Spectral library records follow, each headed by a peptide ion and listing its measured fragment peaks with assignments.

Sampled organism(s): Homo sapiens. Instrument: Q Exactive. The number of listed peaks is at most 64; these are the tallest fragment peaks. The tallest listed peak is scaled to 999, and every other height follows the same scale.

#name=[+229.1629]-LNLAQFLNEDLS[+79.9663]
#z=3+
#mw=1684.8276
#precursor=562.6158
#mz rel_int ion
101.071 226 imm Q
102.055 15 imm E
103.054 41
116.034 15
120.081 999 imm F
123.080 14
183.113 41
185.056 13
186.016 499 y1
199.071 16
200.103 51 internal-AQ
201.123 235 y2-98
211.107 31
216.097 41 internal-NE-28
226.082 84 internal-NE-18
227.066 62 internal-ED-18
228.134 101 internal-NL
229.118 31 internal-DL
230.128 39
230.170 82 cleaved tag
231.061 32
231.112 51
233.165 124 internal-FL-28
244.093 160 internal-NE
245.076 13 internal-ED
248.139 30 internal-QF-28
258.124 16
261.159 47 internal-FL
276.134 17 internal-QF
281.113 33
294.145 13
298.140 48
299.101 92 y2
315.258 15 a1
316.150 106 y3-98
324.081 13
341.108 17 internal-NED-18
342.093 16
343.254 112 b1
359.119 84 internal-NED
372.192 15
375.202 45 internal-FLN
376.275 35
409.171 40
427.182 77
429.302 41 a2
437.165 14
455.176 16
456.294 35
457.297 611 b2
472.204 30 internal-LNED
541.227 12
542.386 221 a3
559.234 38 y5-98
569.382 16
570.381 685 b3
613.423 16 a4
641.418 269 b4
658.441 26
696.037 25
696.105 15
741.480 31 a5
769.477 273 b5
916.548 67 b6
Conf.: almost certain

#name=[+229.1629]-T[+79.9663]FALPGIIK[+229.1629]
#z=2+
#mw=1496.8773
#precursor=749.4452
#mz rel_int ion
101.072 69
102.056 87
104.053 28
110.072 49
115.087 91
120.081 351 imm F
136.076 116
138.055 89
155.082 140
159.076 46
167.082 98
169.097 91
169.134 86
171.113 41
173.150 613
175.119 52
175.156 188
176.160 473
181.098 41
183.150 60
185.093 59
186.153 63
188.160 89
197.129 62
213.087 49
226.118 96
227.103 45
230.170 999 cleaved tag
238.119 48
244.093 47
248.181 197
268.165 116 internal-LPG
302.468 69
313.207 604
331.218 68
356.161 74
359.171 95
376.276 839 y1
381.250 62 internal-LPGI
411.185 112 b1
460.276 268 b2-98
473.328 65
475.345 43
477.322 107
489.360 278 y2
531.313 256 b3-98
549.324 159
602.400 49
602.446 60 y3
616.402 74
629.287 139 b3
644.397 200 b4-98
659.466 85 y4
662.408 157
700.459 48 p-98(2+)
700.960 54 p-98(2+)+i
709.466 56
714.377 43 a4
742.377 86 b4
756.518 892 y5
869.602 89 y6
940.636 41 y7
1087.712 52 y8
1227.766 52
Conf.: almost certain